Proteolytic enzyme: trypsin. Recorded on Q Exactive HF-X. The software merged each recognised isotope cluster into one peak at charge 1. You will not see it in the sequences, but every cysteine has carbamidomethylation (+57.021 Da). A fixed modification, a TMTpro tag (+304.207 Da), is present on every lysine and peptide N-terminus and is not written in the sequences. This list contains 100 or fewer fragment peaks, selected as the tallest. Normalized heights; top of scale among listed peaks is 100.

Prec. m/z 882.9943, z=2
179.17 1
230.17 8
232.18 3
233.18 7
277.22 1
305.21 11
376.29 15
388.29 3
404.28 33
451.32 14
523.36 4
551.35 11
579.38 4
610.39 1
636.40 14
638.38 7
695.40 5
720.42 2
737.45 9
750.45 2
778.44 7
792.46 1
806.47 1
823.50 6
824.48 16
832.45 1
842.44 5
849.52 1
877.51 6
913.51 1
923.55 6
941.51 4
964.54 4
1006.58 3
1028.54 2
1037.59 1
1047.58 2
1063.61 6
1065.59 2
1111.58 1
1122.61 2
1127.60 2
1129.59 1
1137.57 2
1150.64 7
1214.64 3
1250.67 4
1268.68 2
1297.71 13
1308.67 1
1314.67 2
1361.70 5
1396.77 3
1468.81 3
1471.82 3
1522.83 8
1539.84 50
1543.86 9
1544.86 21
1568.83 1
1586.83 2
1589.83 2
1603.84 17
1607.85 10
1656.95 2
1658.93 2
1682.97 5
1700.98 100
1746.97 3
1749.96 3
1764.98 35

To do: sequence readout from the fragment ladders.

The uncharged mass of the precursor at m/z 882.9943 (2+) is 1763.974 Da.

Starting from water plus a proton (19.018), the y series reads from the C-terminus:
y1 451.32: +432.30 = K(+304.21)
y2 579.38: +128.06 = Q
y3 636.40: +57.02 = G
y4 737.45: +101.05 = T
y5 824.48: +87.03 = S
y6 923.55: +99.07 = V
y8 1127.60: +204.05 = tentatively G + M(+15.99), order unknown
y9 1214.64: +87.04 = S
y10 1361.70: +147.06 = F
The whole peptide (MH+) lies 403.28 above the last y ion, matching V with the terminal +304.21

b-ion ladder, read starting at the N-terminus, from a single proton (1.007):
b1 404.28: +403.27 = V with the terminal +304.21
b2 551.35: +147.07 = F
b3 638.38: +87.03 = S
b4 695.40: +57.02 = G
b5 842.44: +147.04 = M(+15.99)
b6 941.51: +99.07 = V
b7 1028.54: +87.03 = S
b8 1129.59: +101.05 = T
b10 1314.67: +185.08 = tentatively A + N, or G + Q, order unknown
Last b -> MH+ - H2O (whole peptide): 432.30 = K(+304.21)

The spectrum is assigned to VFSGM(ox)VSTGQK, calculated mass 1763.974 Da.

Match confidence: very high
Peaks accounted for: 305.21 = cleaved tag | 376.29 = a1 | 404.28 = b1 | 451.32 = y1 | 523.36 = a2 | 551.35 = b2 | 579.38 = y2 | 610.39 = a3 | 636.40 = y3 | 638.38 = b3 | 695.40 = b4 | 720.42 = y4-NH3 | 737.45 = y4 | 778.44 = b5-CH4SO | 806.47 = y5-H2O | 824.48 = y5 | 842.44 = b5 | 877.51 = b6-CH4SO | 913.51 = a6 | 923.55 = y6 | 941.51 = b6 | 964.54 = b7-CH4SO | 1006.58 = y7-CH4SO | 1028.54 = b7 | 1063.61 = y8-CH4SO | 1065.59 = b8-CH4SO | 1111.58 = b8-H2O | 1122.61 = b9-CH4SO | 1127.60 = y8 | 1129.59 = b8 | 1150.64 = y9-CH4SO | 1214.64 = y9 | 1250.67 = b10-CH4SO | 1297.71 = y10-CH4SO | 1314.67 = b10 | 1361.70 = y10 | 1764.98 = precursor